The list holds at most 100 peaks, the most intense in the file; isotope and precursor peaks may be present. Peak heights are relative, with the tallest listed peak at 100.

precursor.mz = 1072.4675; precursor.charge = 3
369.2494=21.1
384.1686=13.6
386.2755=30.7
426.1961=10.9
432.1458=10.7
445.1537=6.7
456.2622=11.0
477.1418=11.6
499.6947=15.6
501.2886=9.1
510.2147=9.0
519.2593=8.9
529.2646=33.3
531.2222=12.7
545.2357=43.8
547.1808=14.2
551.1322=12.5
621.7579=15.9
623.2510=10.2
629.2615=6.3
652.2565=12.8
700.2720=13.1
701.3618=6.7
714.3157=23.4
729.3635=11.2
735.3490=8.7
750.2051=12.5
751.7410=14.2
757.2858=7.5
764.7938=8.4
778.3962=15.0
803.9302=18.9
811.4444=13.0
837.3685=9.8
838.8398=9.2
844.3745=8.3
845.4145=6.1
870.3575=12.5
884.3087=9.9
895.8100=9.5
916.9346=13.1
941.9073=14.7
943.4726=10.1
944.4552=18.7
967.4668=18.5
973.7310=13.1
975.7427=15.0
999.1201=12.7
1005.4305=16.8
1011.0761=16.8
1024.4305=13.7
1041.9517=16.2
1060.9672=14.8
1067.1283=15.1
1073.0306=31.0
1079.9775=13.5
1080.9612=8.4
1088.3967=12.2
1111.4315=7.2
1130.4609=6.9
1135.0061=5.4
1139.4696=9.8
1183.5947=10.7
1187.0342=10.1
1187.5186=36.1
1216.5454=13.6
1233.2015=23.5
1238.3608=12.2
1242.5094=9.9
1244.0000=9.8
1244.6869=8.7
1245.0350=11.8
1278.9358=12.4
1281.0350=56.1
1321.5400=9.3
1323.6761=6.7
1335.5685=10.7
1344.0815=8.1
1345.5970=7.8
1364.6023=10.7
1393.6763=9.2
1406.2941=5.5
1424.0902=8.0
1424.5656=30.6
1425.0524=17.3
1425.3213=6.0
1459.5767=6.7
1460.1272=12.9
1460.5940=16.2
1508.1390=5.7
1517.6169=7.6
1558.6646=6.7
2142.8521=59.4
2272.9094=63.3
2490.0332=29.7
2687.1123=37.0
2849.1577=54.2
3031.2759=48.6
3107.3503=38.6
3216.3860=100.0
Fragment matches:
369.2494	b4+
384.1686	y6++
499.6947	y8++
621.7579	y10++
701.3618	a7+
729.3635	b7+
844.3745	b8+
943.4726	b9+
1111.4315	y9-H2O+
1242.5094	y10+
1244.0000	y22++
1335.5685	y24-NH3++
1344.0815	y24++
1424.0902	y25++
1459.5767	y26++
1558.6646	y14+
2272.9094	y20+
2687.1123	y24+
3031.2759	y27+
Sequence: ALLAC(cam)EADVNIQDEDGSTALMC(cam)AC(cam)EHGHK
Confidence: 0.90
Chemical formula: C129H207N39O49S4 | Theoretical neutral mass: 3214.3788 Da | Precursor error: +0.6 ppm | Share of listed intensity explained: 19% | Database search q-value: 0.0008 | Protein: KN motif and ankyrin repeat domain-containing protein 2 (Kank2, Q8BX02) | Location: 749-777 | Organism: Mus musculus | Neutral mass: 3214.381 Da | Residues the ladder does not order: A1-L2, E6-A7, N10-D15, G16-A19, L20-M21, C22-A23, C24-K29

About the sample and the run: The biological source of the sample is Mus musculus. Conditions of this sample: material: sperm from caudal epididymis; time: 8 weeks old; multiplexed genotypes: Tmem232 knockout and wild type. Digest: trypsin. The spectra were recorded on timsTOF Pro. These are deconvoluted peaks, so an ion of higher charge, the precursor included, can appear at its 1+ m/z.